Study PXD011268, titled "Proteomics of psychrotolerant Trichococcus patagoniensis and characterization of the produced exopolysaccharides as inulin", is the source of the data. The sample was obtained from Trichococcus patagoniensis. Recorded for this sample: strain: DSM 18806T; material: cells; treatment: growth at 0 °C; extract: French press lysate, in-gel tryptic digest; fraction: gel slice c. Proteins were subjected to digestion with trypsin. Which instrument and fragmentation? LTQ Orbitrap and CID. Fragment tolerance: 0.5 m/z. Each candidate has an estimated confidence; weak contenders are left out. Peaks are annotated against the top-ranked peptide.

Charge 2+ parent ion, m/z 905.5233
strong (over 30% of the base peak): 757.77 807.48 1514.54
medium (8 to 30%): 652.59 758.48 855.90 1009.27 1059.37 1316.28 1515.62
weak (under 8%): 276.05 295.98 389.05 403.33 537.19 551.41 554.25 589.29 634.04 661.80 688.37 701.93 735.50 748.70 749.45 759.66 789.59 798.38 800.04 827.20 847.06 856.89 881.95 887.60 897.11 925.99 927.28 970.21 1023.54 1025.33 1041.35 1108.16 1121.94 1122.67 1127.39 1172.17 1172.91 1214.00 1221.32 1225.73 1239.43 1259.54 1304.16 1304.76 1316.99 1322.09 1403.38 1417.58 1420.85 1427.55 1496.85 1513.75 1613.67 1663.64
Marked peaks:
y3 389.05
y5 589.29
y6 688.37
y9 1059.37
y11 1259.54
y12 1316.28
y13 1417.58
y14 1514.54
y14++ 757.77
y15 1613.67
y15++ 807.48
y16++ 855.90
b10 1009.27
b12 1221.32
b16 1663.64
y9-H2O 1041.35
y15-H2O++ 798.38
y14 isotope 1515.62
Sequences that fit:
1. VPVPTGSLT[+27.9949]ELVTVLEK: 0.85
Modifications: formylation on T9 | Chemical formula: C82H140N18O27 | Share of listed intensity explained: 69% | Bond coverage: 12 of 16 | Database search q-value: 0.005 | Taxon: Trichococcus patagoniensis